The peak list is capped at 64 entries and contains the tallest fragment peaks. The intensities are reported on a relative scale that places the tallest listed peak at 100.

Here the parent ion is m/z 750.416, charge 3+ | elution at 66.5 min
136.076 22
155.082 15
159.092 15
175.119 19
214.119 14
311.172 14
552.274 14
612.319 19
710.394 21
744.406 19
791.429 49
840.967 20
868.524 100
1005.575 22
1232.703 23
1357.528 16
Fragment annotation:
868.524	y8
791.429	y14(2+)
1232.703	y12
136.076	immonium Y
1005.575	y9
840.967	y15(2+)
744.406	precursor-H2O(3+)
175.119	y1
159.092	immonium W
552.274	b6-NH3
214.119	int(VN)
Candidate: QAGVNVVYWGGLHPEAGLIIR
Estimated probability: 0.90
Bond coverage: 6 of 20
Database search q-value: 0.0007
Organism: Brucella abortus
Residues whose order the peaks leave open: Q1-V6, Y8-W9, G10-L12, P14-I20

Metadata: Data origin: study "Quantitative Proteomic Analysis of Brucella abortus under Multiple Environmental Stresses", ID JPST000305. Sample source (organism): Brucella abortus. The sample: strain: 104-M; material: cells. Enzymatic digestion was performed using trypsin. The instrument was Q Exactive.